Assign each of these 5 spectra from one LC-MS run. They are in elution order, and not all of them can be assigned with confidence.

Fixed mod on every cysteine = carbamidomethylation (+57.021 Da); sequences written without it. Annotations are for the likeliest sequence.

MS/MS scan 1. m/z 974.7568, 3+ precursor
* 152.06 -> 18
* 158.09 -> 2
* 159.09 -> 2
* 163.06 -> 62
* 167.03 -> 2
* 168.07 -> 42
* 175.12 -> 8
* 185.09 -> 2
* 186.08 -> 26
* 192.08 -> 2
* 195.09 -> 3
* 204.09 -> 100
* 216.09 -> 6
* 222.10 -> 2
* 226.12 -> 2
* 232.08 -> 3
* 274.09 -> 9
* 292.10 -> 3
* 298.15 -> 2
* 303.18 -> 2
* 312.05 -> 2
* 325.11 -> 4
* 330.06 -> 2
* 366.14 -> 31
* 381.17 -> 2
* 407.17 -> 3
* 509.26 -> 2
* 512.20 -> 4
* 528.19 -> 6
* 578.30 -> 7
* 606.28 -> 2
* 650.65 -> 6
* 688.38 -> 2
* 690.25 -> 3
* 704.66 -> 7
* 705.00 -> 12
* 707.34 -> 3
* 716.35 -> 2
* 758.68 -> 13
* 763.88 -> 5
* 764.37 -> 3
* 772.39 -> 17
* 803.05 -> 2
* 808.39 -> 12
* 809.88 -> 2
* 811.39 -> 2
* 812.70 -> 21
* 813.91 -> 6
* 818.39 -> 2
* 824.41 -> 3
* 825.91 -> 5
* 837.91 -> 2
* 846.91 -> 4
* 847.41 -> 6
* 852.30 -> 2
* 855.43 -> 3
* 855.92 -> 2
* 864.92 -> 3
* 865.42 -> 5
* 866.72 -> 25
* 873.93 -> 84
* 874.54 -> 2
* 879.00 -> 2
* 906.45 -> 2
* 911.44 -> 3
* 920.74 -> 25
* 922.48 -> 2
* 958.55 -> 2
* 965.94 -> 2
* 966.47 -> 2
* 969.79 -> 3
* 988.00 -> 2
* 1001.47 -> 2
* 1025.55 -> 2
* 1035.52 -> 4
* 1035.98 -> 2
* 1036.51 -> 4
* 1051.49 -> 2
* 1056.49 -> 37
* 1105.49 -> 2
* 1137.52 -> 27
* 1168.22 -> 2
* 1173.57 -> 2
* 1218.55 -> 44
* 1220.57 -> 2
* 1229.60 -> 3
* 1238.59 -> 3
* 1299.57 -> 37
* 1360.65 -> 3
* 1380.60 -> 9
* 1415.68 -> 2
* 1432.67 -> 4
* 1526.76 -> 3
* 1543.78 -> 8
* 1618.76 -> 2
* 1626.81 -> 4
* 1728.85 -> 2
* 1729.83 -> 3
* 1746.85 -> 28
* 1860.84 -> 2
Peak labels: y1 at 175.12; y2 at 303.18; y4 at 578.30; y5 at 707.34; y6 at 808.39; y8 at 1035.52; y10 at 1229.60; y11 at 1415.68; b2++ at 158.09; b4 at 509.26; b8 at 966.47; b2-NH3 at 298.15; b5-NH3 at 606.28; ox HexNAc-2H2O at 168.07; ox HexNAc-H2O at 186.08; ox HexNAc at 204.09; ox HexHexNAc at 366.14; ox Hex2HexNAc at 528.19; Y2+++ at 650.65; Y3+++ at 704.66; Y4+++ at 758.68; Y0++ at 772.39; Y5+++ at 812.70; Y1++ at 873.93; Y3++ at 1056.49; Y4++ at 1137.52; Y5++ at 1218.55; Y0 at 1543.78; Y1 at 1746.85; int(GH) at 195.09; int(WGH) at 381.17; imm W at 159.09; Y3+++ isotope at 705.00
Rank 1: KWGHNITEFQQR carrying about 1378 Da of N-glycan of unsettled composition
Estimated confidence: probable, 90%
Next best: n/a
Precursor neutral mass: 2921.249 Da

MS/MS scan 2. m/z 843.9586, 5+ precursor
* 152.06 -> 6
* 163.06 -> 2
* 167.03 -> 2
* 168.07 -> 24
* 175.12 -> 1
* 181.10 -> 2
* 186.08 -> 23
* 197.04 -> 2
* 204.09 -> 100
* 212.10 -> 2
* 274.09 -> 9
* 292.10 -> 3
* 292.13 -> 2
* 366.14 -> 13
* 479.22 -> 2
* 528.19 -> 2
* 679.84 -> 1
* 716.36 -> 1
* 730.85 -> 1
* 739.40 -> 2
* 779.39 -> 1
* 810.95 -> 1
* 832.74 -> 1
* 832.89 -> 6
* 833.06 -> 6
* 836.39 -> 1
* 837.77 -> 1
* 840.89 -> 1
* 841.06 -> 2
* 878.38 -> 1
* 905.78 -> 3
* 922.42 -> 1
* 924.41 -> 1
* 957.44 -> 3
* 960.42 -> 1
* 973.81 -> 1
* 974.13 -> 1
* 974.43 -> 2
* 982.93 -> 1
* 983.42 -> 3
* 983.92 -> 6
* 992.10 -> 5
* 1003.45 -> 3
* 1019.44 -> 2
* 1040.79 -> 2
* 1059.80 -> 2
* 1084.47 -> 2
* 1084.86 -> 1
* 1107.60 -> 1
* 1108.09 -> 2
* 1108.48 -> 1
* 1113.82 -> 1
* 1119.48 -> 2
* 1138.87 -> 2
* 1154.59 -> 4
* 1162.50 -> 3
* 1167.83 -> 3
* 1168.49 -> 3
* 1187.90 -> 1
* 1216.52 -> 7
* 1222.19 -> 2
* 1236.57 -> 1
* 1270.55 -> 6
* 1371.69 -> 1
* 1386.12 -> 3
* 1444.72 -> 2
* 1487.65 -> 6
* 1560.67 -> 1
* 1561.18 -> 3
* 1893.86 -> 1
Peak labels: -
Rank 1: no peptide assigned
Precursor neutral mass: 4214.757 Da

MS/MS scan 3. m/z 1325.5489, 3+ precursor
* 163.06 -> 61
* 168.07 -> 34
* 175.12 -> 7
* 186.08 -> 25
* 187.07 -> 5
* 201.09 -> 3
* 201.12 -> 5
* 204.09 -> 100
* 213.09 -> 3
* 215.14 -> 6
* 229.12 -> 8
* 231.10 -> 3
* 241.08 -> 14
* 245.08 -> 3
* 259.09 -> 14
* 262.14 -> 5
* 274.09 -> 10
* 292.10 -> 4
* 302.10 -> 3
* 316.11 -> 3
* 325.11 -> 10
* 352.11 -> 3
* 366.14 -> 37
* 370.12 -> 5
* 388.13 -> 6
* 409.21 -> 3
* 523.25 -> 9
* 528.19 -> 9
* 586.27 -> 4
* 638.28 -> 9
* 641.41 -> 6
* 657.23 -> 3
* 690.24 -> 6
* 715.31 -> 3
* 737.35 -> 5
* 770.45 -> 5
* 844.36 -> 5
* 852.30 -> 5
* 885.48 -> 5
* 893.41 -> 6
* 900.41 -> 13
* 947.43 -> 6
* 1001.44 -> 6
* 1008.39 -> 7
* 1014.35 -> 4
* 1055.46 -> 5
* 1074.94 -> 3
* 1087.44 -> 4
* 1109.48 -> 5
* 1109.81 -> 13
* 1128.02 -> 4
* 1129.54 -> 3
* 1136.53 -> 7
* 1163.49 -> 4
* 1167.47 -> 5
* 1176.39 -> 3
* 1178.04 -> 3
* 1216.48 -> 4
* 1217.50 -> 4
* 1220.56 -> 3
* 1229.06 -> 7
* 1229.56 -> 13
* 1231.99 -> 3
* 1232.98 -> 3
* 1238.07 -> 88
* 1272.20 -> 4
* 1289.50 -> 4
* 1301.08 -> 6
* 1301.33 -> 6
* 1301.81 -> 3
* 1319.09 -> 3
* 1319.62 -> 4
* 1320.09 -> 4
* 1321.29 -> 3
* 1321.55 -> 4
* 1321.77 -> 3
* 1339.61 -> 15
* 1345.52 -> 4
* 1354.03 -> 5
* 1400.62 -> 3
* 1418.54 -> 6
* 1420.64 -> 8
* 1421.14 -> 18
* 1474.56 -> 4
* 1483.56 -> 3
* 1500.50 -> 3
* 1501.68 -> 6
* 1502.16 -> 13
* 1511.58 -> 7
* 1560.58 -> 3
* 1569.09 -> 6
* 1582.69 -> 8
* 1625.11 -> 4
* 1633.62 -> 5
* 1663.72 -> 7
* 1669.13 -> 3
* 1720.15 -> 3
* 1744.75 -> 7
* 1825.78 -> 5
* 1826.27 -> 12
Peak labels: y2 at 262.14; y3 at 409.21; y4 at 523.25; y5 at 638.28; y6 at 737.35; y7 at 900.41; a2 at 215.14; ox HexNAc-2H2O at 168.07; ox HexNAc-H2O at 186.08; ox HexNAc at 204.09; ox HexHexNAc at 366.14; ox Hex2HexNAc at 528.19; Y2+++ at 893.41; Y3+++ at 947.43; Y4+++ at 1001.44; Y5+++ at 1055.46; Y0++ at 1136.53; Y1++ at 1238.07; Y2++ at 1339.61; Y3++ at 1420.64; Y5++ at 1582.69; int(EG) at 187.07; Y3++ isotope at 1421.14
Rank 1: ELEGMAGNKNNTIYVDNFDK with an N-glycan of about 1703 Da, composition not settled
Estimated confidence: probable, 90%
Next best: n/a
Precursor neutral mass: 3973.625 Da

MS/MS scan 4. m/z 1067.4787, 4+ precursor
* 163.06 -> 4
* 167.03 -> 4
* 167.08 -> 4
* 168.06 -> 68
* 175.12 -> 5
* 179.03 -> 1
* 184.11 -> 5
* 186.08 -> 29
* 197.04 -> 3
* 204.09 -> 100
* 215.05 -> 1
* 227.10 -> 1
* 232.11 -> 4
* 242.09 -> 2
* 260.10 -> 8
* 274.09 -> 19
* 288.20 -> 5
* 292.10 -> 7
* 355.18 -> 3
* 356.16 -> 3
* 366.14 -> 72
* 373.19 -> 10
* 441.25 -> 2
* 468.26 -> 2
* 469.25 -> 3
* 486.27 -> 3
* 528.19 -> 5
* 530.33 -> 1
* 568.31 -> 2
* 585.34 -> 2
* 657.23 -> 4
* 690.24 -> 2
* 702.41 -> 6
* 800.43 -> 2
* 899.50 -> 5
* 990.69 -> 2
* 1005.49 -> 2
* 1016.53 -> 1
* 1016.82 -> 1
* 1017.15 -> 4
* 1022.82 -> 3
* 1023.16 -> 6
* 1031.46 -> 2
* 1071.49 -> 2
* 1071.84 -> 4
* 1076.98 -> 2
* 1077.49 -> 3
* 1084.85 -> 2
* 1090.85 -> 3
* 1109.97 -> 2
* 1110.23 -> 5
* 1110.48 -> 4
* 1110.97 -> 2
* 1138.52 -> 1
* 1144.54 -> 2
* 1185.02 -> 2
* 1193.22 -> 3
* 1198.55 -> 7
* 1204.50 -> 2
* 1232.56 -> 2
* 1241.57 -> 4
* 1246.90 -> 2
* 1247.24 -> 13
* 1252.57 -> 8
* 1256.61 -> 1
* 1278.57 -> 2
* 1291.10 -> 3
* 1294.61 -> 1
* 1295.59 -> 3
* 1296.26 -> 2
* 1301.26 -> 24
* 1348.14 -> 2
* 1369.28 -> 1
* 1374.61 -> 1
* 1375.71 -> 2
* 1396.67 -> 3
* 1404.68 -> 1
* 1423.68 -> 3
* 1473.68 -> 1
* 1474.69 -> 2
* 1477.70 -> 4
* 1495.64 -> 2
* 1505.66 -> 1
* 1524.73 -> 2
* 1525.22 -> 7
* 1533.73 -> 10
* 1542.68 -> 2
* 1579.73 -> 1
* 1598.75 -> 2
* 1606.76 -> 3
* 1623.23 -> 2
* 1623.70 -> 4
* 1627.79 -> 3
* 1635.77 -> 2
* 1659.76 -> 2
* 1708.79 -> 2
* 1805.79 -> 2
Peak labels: y1 at 175.12; y2 at 288.20; y4 at 530.33; y6 at 702.41; b2 at 260.10; b3 at 373.19; b4 at 486.27; b5 at 585.34; y14-NH3 at 1659.76; b2-H2O at 242.09; b3-H2O at 355.18; b3-NH3 at 356.16; b4-H2O at 468.26; b4-NH3 at 469.25; b5-NH3 at 568.31; a2 at 232.11; ox HexNAc-2H2O at 168.06; ox HexNAc-H2O at 186.08; ox HexNAc at 204.09; ox HexHexNAc at 366.14; ox Hex2HexNAc at 528.19; Y1+++ at 1022.82; Y3+++ at 1144.54; Y4+++ at 1198.55; Y5+++ at 1252.57; Y1++ at 1533.73; Y1+Fuc++ at 1606.76; Y1+++ isotope at 1023.16
Rank 1: QMLIVITDGESHDHDQLNDTALELR plus an N-glycan near 1404 Da; its composition is open
Estimated confidence: probable, 90%
Next best: n/a
Precursor neutral mass: 4265.886 Da

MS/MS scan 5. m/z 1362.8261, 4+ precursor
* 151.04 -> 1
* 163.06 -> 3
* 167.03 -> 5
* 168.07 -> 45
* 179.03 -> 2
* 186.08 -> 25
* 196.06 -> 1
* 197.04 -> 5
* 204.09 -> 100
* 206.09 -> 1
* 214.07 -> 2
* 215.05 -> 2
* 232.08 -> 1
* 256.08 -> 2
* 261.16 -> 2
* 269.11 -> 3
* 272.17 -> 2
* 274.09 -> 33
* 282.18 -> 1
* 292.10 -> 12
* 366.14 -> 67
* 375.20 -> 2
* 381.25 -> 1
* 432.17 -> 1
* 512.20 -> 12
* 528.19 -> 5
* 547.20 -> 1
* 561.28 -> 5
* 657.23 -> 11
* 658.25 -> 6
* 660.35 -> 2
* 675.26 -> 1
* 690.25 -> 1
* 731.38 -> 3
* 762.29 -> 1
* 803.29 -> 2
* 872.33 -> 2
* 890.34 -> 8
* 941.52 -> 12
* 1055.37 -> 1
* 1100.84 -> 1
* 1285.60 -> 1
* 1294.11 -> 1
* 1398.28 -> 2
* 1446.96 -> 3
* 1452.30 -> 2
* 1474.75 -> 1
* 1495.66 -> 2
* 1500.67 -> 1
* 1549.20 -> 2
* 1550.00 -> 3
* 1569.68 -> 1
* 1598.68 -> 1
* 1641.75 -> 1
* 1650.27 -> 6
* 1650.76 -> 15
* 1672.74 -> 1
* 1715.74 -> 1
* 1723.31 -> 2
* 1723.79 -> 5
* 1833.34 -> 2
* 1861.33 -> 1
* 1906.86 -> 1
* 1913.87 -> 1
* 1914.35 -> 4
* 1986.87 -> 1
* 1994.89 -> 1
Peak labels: y3 at 261.16; y4 at 375.20; y5 at 561.28; y6 at 660.35; y7 at 731.38; y9 at 941.52; b2 at 269.11; b3 at 432.17; b4 at 547.20; b5 at 675.26; b6 at 762.29; b7 at 890.34; b7-H2O at 872.33; ox HexNAc-2H2O at 168.07; ox HexNAc-H2O at 186.08; ox HexNAc at 204.09; ox NeuAc-H2O at 274.09; ox NeuAc at 292.10; ox HexHexNAc at 366.14; ox HexHexNAcFuc at 512.20; ox Hex2HexNAc at 528.19; ox HexHexNAcNeuAc at 657.23; Y1++ at 1650.27; Y5++ at 1994.89; int(PIA) at 282.18; int(VPIA) at 381.25; Y1++ isotope at 1650.76
Rank 1: MHYDQSQPPYYN[Glycan:HexNAc4Hex5Fuc1NeuAc2]VTAM[Oxidation]NVPIAVWNGGK with an M+1 precursor
Estimated confidence: probable, 90%
Next best: n/a
Modified residues: an N-glycan of composition HexNAc4Hex5Fuc1NeuAc2 on N12 and oxidation on M16; Backbone bonds with an ion: 12 of 26; Precursor neutral mass: 5447.275 Da (M+1 peak)

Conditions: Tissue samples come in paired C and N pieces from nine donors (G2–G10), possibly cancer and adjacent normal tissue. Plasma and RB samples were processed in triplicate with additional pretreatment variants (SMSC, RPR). Digestion enzyme: trypsin. Fragmentation type: HCD.